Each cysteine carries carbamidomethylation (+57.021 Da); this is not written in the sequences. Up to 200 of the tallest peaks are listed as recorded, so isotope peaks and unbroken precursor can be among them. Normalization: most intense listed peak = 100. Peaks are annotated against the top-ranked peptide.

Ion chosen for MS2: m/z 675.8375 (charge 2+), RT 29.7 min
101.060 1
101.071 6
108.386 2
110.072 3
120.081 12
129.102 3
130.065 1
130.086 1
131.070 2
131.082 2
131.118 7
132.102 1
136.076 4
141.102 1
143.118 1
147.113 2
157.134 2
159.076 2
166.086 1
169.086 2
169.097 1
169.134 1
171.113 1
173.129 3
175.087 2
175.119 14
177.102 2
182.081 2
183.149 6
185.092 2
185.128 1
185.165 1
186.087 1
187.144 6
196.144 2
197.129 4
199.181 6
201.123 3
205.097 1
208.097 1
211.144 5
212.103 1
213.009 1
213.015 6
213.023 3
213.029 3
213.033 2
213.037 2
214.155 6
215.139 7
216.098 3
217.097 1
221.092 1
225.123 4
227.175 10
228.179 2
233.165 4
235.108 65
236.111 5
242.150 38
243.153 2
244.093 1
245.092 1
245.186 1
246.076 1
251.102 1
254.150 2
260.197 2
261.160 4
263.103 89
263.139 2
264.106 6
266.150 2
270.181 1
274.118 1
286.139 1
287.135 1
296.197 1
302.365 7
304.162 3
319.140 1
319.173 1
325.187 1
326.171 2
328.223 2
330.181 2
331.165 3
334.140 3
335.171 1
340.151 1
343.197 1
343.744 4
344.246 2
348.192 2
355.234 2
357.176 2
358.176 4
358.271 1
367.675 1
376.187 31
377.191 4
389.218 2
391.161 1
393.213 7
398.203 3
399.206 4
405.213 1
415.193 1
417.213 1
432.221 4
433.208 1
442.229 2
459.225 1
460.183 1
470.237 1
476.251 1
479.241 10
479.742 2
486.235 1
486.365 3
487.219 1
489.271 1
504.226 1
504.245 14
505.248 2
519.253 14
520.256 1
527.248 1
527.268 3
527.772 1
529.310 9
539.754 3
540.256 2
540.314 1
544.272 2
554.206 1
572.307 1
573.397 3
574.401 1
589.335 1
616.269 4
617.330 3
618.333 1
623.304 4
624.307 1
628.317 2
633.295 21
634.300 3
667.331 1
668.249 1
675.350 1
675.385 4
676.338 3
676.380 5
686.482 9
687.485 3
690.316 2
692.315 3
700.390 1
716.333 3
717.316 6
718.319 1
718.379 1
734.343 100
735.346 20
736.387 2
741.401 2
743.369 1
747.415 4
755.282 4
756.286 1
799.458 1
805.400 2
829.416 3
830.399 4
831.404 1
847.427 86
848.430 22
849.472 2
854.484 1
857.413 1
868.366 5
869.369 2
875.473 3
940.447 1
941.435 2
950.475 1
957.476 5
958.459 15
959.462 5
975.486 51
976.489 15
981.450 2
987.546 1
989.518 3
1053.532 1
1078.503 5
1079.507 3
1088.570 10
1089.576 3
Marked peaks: 734.343 y6+, 263.103 b2+, 847.427 y7+, 235.108 a2+, 975.486 y8+, 242.150 internal LQ, 376.187 b3+, 848.430 y7+ iso1, 633.295 y5+, 735.346 y6+ iso1, 958.459 y8-NH3+, 976.489 y8+ iso1, 175.119 y1+, 519.253 y4+, 504.245 b4+, 120.081 imm(F), 1088.570 y9+, 479.241 y8-H2O++, 215.139 internal IT, 187.144 internal IT-CO, 214.155 internal LQ-CO, 717.316 y6-NH3+, 101.071 imm(Q), 264.106 b2+ iso1, 957.476 y8-H2O+, 959.462 y8-NH3+ iso1, 236.111 a2+ iso1, 432.221 y3+, 830.399 y7-NH3+, 616.269 y5-NH3+, 233.165 internal FL-CO, 377.191 b3+ iso1, 261.160 internal FL, 197.129 internal IT-H2O, 358.176 b3-H2O+, 617.330 b5+, 304.162 y2+, 829.416 y7-H2O+, 634.300 y5+ iso1, 1089.576 y9+ iso1, 716.333 y6-H2O+, 348.192 a3+, 479.742 y8-H2O++ iso1, 355.234 internal LQI, 243.153 internal LQ iso1, 389.218 internal FLQ, 505.248 b4+ iso1, 520.256 y4+ iso1, 486.235 b4-H2O+, 487.219 b4-NH3+, 343.197 internal QIT, 415.193 y3-NH3+, 476.251 a4+, 367.675 y6++, 831.404 y7-NH3+ iso1, 325.187 internal QIT-H2O, 245.092 b2-H2O+, 287.135 y2-NH3+, 718.319 y6-NH3+ iso1, 718.379 b6+, 618.333 b5+ iso1, 589.335 a5+
First choice: DFLQITNSQER
Posterior probability: 0.99
Not ruled out: none
Elemental formula: C57H91N17O21; Precursor mass error: +2.1 ppm; Share of listed intensity explained: 72%; Backbone bonds with an ion: 9 of 10; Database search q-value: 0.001; Precursor neutral mass: 1349.660 Da; Residues whose order the peaks leave open: D1-F2
Probably mixed in: SAGFNQAFPISGR, charge 2, m/z 676.34; its peaks: 159.076 b2+, 216.098 b3+, 319.173 y3+, 529.310 y5+, 676.380 y6+, 747.415 y7+, 875.473 y8+, 989.518 y9+

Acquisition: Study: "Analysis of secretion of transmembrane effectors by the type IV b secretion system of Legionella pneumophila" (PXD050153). Sampled organism(s): Legionella pneumophila. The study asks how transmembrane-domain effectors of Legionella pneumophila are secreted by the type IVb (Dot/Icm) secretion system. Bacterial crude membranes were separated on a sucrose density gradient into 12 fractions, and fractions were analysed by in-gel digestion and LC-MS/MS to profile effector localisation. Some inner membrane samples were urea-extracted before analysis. The digestion used trypsin. The instrument was Q Exactive, and the fragmentation method was HCD.